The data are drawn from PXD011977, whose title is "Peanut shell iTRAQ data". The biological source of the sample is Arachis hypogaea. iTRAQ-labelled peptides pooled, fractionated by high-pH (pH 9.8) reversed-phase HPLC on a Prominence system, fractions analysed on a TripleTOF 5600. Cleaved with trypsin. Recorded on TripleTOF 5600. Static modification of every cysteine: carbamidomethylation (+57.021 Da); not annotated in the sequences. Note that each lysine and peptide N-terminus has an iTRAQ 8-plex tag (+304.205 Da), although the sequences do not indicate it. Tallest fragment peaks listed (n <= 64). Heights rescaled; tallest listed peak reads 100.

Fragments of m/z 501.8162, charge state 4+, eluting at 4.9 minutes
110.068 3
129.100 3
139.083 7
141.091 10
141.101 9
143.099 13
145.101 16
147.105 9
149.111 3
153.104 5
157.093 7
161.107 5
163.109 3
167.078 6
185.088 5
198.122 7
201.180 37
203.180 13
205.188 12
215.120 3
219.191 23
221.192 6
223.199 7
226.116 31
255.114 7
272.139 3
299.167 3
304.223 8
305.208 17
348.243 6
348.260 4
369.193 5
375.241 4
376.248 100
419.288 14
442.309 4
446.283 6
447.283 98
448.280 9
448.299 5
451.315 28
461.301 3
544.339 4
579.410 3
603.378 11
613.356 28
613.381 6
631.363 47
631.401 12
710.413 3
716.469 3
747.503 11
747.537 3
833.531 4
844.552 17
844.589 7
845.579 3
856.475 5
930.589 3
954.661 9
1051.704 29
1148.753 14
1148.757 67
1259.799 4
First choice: AAPSPQPPAKK
ID confidence: 0.99
Calculated mass: 2003.2296 Da
Error: +3.0 ppm
Intensity explained: 59%
Bonds covered: 9 of 10
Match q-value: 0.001
Cleavage: one end was not made by the enzyme
Order not fixed by the main ion series: P5-Q6
Fragment assignments:
b1	376.248
b2	447.283
y5	1148.757
b4	631.363
internal-PQ	226.116
y4	1051.704
y1	451.315
b4-H2O	613.356
tag ion	305.208
a2	419.288
a4	603.378
y3	954.661
internal-PQ-CO	198.122
b6	856.475
b3	544.339
a1	348.260
y2²⁺	442.309
y6-NH3	1259.799
b5-H2O	710.413